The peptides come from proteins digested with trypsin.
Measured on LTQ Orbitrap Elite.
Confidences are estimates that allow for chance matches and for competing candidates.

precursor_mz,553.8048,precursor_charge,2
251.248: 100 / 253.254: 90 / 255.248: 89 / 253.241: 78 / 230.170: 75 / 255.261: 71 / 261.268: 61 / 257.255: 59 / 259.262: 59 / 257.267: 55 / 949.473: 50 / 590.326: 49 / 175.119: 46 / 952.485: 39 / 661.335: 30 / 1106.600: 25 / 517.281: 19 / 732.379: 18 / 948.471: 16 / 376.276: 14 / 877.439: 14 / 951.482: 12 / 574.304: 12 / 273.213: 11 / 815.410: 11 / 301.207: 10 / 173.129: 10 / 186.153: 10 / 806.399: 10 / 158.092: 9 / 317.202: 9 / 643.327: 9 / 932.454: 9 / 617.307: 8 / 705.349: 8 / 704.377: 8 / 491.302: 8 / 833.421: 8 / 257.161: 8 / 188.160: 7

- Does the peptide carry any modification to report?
  Yes, list a TMT 6/10/11-plex tag on the N-terminus.

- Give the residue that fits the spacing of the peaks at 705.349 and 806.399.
  The gap comes to 101.050. The residue that fits is threonine (T), residue mass 101.048.

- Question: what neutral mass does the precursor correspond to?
  Evaluating 2 × (m/z − 1.00728) gives 1105.595 Da.

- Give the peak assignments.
  y1 +R 175.119
y6 590.326
y7 +D 705.349
y8 +T 806.399
b1 +[+229.1629]-A 301.207
b3 +TD 517.281
b4 +G 574.304
b5 +S 661.335
b6 +A 732.379
b7 +T 833.421
y1-17 158.092
y2-17 257.161
b5-18 643.327
b7-18 815.410
a1 273.213
a6 704.377
p 1106.600
intact tag 230.170

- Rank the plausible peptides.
  [+229.1629]-ATDGSATVR
Confidence: 0.99
Alternatives: none found